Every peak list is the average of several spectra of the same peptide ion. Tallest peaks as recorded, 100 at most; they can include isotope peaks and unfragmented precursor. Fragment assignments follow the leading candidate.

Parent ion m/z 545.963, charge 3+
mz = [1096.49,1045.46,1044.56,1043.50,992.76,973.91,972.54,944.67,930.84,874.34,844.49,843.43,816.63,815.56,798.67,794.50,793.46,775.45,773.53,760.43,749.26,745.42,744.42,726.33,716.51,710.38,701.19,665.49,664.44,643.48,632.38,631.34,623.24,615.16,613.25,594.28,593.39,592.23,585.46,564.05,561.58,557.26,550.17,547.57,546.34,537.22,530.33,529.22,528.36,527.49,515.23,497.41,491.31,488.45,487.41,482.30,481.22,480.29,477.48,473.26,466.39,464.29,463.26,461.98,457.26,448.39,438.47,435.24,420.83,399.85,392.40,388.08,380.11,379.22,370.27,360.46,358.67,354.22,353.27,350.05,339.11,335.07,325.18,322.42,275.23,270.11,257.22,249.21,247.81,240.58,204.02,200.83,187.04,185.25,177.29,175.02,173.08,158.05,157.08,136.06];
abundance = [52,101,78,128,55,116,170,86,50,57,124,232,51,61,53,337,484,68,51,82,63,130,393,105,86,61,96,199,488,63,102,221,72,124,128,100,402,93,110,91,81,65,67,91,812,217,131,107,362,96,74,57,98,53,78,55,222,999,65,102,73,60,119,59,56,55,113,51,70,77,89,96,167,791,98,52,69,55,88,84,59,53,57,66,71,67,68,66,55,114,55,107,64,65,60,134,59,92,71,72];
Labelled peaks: 175.02 = y1, 379.22 = y3, 480.29 = y4, 593.39 = y5, 664.44 = y6, 793.46 = y7, 353.27 = b3, 631.34 = b5, 744.42 = b6, 843.43 = b7, 972.54 = b8, 1043.50 = b9, 157.08 = y1-H2O, 463.26 = y4-NH3, 775.45 = y7-H2O, 613.25 = b5-H2O, 726.33 = b6-H2O, 325.18 = a3, 136.06 = immonium Y, 380.11 = y3+i, 481.22 = y4+i, 594.28 = y5+i, 632.38 = b5+i, 665.49 = y6+i, 745.42 = b6+i, 844.49 = b7+i, 1044.56 = b9+i
Interpretation: Q(pyro)KIYDLVEAITGFR, probability 99%
Modifications: cyclisation to pyroglutamate on Q1
Molecular formula: C76H118N18O22
Theoretical neutral mass: 1634.8668 Da
Intensity explained: 48%
Bonds covered: 9 of 13
Protein match: NADH-quinone oxidoreductase subunit C/D (nuoC, P33599)
Protein's organism: Escherichia coli
Stretches of unproven order: Q1-I3, Y4-D5, G12-F13

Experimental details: The sample was obtained from Escherichia coli. Which fragmentation method? HCD. Low-resolution MS/MS; allow 0.5 m/z on fragment masses.